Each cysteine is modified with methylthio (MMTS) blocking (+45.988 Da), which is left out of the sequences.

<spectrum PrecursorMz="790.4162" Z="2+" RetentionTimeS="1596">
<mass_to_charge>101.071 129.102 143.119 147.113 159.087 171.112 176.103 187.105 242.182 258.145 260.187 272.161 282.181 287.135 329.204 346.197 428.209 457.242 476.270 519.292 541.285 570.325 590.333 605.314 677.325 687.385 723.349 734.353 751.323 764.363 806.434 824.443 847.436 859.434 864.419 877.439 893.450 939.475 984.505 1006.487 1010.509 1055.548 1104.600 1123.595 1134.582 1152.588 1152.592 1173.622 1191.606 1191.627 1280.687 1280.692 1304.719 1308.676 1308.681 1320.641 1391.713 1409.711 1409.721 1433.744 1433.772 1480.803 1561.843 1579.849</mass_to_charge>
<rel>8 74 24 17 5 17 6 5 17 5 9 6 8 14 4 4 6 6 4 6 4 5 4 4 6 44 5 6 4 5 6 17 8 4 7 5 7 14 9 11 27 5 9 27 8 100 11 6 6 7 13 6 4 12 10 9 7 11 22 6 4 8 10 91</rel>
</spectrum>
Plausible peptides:
* AVTGQLAN[+0.9840]HPAMQIK	99%
PTMs: deamidation on N8 | Molecular formula: C68H114N20O21S | Monoisotopic mass: 1578.8188 Da | Precursor mass error: -0.6 ppm | Bond coverage: 11 of 14 | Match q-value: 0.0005 | Measured neutral mass: 1578.818 Da
Interpreted peaks: 147.113: y1; 519.292: y4; 590.333: y5; 687.385: y6; 824.443: y7; 939.475: y8; 1010.509: y9; 1123.595: y10; 1308.676: y12; 1409.721: y13; 171.112: b2; 272.161: b3; 457.242: b5; 570.325: b6; 893.450: b9; 1320.641: b13; 129.102: y1-H2O; 1391.713: y13-H2O; 143.119: a2; 258.145: internal VTG; 287.135: internal TGQ; 541.285: internal PAMQI; 101.071: immonium Q

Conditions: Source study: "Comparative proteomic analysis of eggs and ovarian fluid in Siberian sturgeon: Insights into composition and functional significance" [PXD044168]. Source organism: Acipenser baerii. The sample was digested using trypsin. Acquired on Orbitrap Exploris 480.